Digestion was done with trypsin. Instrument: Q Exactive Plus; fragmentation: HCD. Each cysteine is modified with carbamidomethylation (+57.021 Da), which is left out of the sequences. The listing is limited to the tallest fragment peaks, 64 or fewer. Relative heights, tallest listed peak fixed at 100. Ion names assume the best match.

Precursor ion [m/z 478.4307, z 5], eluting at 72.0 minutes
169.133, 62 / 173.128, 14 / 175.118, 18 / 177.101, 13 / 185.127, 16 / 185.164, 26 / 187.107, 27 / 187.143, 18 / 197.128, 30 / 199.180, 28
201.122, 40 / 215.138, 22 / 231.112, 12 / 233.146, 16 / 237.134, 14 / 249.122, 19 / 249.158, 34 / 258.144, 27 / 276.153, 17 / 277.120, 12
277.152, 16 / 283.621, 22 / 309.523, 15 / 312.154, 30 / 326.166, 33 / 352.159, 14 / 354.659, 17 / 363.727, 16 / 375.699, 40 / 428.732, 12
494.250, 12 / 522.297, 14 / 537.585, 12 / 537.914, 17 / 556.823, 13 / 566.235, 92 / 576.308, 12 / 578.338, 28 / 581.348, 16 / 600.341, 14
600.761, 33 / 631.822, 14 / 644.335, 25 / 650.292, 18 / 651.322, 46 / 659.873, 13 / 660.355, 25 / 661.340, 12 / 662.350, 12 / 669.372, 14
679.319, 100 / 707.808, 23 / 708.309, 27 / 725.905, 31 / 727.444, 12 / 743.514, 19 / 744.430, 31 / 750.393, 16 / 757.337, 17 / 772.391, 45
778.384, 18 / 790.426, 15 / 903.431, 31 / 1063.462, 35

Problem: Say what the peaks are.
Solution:
276.15 → y2
644.34 → y5
772.39 → y7
903.43 → y8
1063.46 → y9
600.76 → y10++
650.29 → y11++
707.81 → y12++
757.34 → y13++
537.59 → y14+++
566.24 → b4
283.62 → b4++
679.32 → b5
778.38 → b6
258.14 → y2-H2O
651.32 → a5
750.39 → a6
312.15 → PVD internal
352.16 → DVH internal
708.31 → PVDVHC internal

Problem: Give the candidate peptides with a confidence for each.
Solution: YMRDIVPVDVHCMGAPRDEK, almost certain, 99%

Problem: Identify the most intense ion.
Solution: At m/z 679.319 the ion is b5, which denotes the first 5 residues (YMRDI), charge 1+.

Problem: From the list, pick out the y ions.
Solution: y2, y5, y7, y8, y9, y10, y11, y12, y13 and y14.

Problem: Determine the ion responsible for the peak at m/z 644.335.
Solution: m/z: 644.335 | Ion: y5 | Description: the last 5 residues (PRDEK), charge 1+

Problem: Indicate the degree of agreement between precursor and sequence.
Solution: Theory gives m/z 478.4310; the error is then -0.6 ppm.